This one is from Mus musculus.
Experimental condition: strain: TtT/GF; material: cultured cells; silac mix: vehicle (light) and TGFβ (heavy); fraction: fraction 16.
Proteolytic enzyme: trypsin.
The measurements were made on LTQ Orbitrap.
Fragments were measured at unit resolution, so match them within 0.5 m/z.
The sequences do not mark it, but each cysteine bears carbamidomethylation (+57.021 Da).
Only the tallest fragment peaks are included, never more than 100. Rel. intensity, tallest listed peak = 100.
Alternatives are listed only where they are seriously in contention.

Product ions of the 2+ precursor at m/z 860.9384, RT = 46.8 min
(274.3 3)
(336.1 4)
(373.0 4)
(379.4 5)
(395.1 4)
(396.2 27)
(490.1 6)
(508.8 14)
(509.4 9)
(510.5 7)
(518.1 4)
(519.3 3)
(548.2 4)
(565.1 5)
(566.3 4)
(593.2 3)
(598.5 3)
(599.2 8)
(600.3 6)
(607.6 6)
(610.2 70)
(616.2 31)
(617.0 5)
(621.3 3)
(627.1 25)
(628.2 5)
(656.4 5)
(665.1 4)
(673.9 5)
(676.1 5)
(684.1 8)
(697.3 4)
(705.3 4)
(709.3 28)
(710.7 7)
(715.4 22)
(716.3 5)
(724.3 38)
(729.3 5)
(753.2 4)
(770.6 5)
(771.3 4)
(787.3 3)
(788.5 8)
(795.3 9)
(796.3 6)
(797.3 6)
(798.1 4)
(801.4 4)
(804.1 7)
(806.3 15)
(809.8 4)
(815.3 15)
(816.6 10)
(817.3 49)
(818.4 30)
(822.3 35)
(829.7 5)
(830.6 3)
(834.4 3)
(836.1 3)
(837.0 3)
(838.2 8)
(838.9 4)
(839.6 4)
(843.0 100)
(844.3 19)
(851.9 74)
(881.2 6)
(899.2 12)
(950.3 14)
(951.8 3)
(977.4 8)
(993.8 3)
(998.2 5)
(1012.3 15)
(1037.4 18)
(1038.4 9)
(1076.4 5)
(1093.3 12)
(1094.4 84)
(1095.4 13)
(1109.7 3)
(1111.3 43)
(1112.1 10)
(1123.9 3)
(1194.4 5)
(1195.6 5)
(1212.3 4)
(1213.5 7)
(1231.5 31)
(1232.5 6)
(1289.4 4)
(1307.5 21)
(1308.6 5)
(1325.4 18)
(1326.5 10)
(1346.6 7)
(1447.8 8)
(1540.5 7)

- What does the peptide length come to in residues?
  Residue count: 15.

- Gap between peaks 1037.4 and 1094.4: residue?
  Here the gap is 57.0, a match for glycine (G) with its residue mass of 57.0.

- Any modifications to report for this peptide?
  Yes, the peptide is modified: a heavy SILAC label on R15.

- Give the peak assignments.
  396.2  y3
610.2  y5
709.3  y6
822.3  y7
950.3  y8
1037.4  y9
1094.4  y10
1231.5  y11
616.2  y11++
1346.6  y12
724.3  y13++
490.1  b4
627.1  b5
684.1  b6
899.2  b8
1012.3  b9
1111.3  b10
1212.3  b11
1325.4  b12
1540.5  b14
593.2  y5-NH3
1076.4  y10-H2O
1213.5  y11-H2O
715.4  y13-H2O++
795.3  y14-H2O++
881.2  b8-H2O
1093.3  b10-H2O
1194.4  b11-H2O
1307.5  b12-H2O
851.9  p-H2O++
628.2  b5 M+1
1038.4  y9 M+1
1095.4  y10 M+1
1232.5  y11 M+1
1308.6  b12-H2O M+1
1326.5  b12 M+1

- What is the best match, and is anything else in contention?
  LCTDHGSQLVTITNR(+6.02)
Confidence in the match: almost certain, 99%
Other possibilities: none

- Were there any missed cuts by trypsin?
  Missed cleavages: none.

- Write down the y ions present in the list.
  y3, y5, y6, y7, y8, y9, y10, y11, y12 and y13.

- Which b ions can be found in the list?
  b4, b5, b6, b8, b9, b10, b11, b12 and b14.

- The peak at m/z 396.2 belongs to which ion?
  m/z 396.2 represents y3, namely the last 3 residues (TNR), charge 1+.